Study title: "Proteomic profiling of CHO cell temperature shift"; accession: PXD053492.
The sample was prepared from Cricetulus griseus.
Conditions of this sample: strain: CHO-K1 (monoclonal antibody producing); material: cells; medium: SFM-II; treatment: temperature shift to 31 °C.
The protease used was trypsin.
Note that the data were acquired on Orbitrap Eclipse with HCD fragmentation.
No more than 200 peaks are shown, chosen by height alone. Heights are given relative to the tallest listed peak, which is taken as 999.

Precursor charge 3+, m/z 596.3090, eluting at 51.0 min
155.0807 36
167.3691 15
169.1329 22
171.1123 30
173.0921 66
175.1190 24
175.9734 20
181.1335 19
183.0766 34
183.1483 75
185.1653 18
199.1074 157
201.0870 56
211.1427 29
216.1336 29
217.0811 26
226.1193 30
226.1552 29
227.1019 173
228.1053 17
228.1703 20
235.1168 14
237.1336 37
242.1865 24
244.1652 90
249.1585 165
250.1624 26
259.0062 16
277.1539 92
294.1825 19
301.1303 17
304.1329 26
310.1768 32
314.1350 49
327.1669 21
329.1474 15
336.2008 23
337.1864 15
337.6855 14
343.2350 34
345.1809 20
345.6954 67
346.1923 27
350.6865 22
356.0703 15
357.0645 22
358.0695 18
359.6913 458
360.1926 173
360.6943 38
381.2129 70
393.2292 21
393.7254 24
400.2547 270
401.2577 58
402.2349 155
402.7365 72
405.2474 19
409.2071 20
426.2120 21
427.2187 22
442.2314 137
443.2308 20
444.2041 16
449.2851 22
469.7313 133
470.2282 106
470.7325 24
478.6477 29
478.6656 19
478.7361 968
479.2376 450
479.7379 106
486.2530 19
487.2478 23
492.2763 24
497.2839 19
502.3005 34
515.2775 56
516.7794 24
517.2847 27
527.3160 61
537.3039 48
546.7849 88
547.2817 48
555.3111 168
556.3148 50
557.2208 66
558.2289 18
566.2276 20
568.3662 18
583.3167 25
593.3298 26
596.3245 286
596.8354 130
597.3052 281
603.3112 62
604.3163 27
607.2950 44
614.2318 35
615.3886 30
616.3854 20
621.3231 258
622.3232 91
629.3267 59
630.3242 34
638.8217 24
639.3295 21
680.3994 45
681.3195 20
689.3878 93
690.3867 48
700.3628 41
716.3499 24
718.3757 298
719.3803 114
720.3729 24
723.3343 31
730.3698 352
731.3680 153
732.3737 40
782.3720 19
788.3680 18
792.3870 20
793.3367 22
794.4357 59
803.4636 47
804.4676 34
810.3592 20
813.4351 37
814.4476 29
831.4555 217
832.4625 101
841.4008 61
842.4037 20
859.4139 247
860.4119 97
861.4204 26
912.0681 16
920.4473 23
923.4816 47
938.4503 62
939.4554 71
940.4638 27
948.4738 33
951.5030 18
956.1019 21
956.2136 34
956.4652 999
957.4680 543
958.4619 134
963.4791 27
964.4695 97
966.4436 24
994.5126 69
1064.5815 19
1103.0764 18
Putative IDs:
- YLKSEPIPETNDGPVK (confidence 99%)
Mods: none
Molecular formula: C80H127N19O27
Error: -5.4 ppm
Intensity explained: 67%
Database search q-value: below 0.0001
Observed mass: 1785.905 Da
Order not fixed by the main ion series: Y1-L2, P14-K16
Annotated peaks: y3+ +PVK at 343.2350 | y4+ +G at 400.2547 | y5+ +D at 515.2775 | y6+ +N at 629.3267 | y7+ +T at 730.3698 | y8+ +E at 859.4139 | y9+ +P at 956.4652 | y9++ at 478.7361 | b2+ +YL at 277.1539 | b3+ +K at 405.2474 | b4+ +S at 492.2763 | b5+ +E at 621.3231 | b6+ +P at 718.3757 | b6++ at 359.6913 | b7+ +I at 831.4555 | y2-H2O+ at 228.1703 | y8-H2O+ at 841.4008 | y9-H2O+ at 938.4503 | y9-H2O++ at 469.7313 | b5-H2O+ at 603.3112 | b6-H2O+ at 700.3628 | b6-H2O++ at 350.6865 | a2+ at 249.1585 | a5+ at 593.3298 | a7+ at 803.4636 | int(GP) at 155.0807 | int(PI-CO) at 183.1483 | int(EP-CO) at 199.1074 | int(PI) at 211.1427 | int(KS) at 216.1336 | int(SE) at 217.0811 | int(EP) at 227.1019 | int(LK) at 242.1865 | int(SEP) at 314.1350 | int(SEPI) at 427.2187 | int(KSEP) at 442.2314 | int(PETND) at 557.2208 | int(EP) isotope at 228.1053 | a2+ isotope at 250.1624 | b6++ isotope at 360.1926 | b6++ 2nd isotope at 360.6943 | y4+ isotope at 401.2577 | int(KSEP) isotope at 443.2308 | y9-H2O++ isotope at 470.2282 | y9-H2O++ 2nd isotope at 470.7325 | y9++ isotope at 479.2376 | y9++ 2nd isotope at 479.7379 | int(PETND) isotope at 558.2289 | b5-H2O+ isotope at 604.3163 | b5+ isotope at 622.3232 | y6+ isotope at 630.3242 | b6+ isotope at 719.3803 | y7+ isotope at 731.3680 | y7+ 2nd isotope at 732.3737 | a7+ isotope at 804.4676 | b7+ isotope at 832.4625 | y8-H2O+ isotope at 842.4037 | y8+ isotope at 860.4119 | y8+ 2nd isotope at 861.4204 | y9-H2O+ isotope at 939.4554 | y9-H2O+ 2nd isotope at 940.4638 | y9+ isotope at 957.4680